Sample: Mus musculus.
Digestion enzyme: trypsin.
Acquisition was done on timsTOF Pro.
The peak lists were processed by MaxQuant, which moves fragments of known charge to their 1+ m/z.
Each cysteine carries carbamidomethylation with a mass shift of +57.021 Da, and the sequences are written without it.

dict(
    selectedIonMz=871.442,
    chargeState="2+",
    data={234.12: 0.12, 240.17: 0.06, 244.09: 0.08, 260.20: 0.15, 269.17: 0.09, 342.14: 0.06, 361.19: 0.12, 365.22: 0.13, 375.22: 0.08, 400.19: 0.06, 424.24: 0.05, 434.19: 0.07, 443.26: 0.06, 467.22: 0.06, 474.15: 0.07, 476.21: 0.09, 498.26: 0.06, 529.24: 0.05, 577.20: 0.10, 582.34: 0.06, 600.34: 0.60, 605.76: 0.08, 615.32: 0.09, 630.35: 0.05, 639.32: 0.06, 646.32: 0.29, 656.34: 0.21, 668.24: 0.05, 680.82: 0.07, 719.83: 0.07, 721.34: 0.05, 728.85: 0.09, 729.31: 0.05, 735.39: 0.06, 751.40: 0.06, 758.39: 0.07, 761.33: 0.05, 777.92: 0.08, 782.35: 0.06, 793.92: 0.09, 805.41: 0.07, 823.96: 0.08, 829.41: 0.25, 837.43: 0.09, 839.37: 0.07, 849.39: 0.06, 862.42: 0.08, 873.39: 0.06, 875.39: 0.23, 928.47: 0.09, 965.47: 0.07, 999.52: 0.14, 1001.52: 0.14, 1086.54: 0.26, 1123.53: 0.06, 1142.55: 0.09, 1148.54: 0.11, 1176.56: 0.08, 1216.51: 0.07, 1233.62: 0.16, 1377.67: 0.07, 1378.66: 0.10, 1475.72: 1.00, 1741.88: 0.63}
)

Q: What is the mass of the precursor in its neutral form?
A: The value is 1740.869 Da, the product of (m/z − 1.00728) and 2.

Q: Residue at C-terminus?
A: K, that is, lysine.

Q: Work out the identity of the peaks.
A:
* 260.20 = y2
* 375.22 = y3
* 600.34 = y5
* 829.41 = y7
* 928.47 = y8
* 999.52 = y9
* 1086.54 = y10
* 1233.62 = y11
* 1377.67 = y13
* 365.22 = b4
* 656.34 = b7
* 1142.55 = b12
* 680.82 = y13-NH3++
* 728.85 = y14-H2O++
* 240.17 = a3
* 862.42 = precursor-H2O++
* 1741.88 = precursor

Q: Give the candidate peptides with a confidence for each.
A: GPLPSGFSAVNDPQDIK [98%]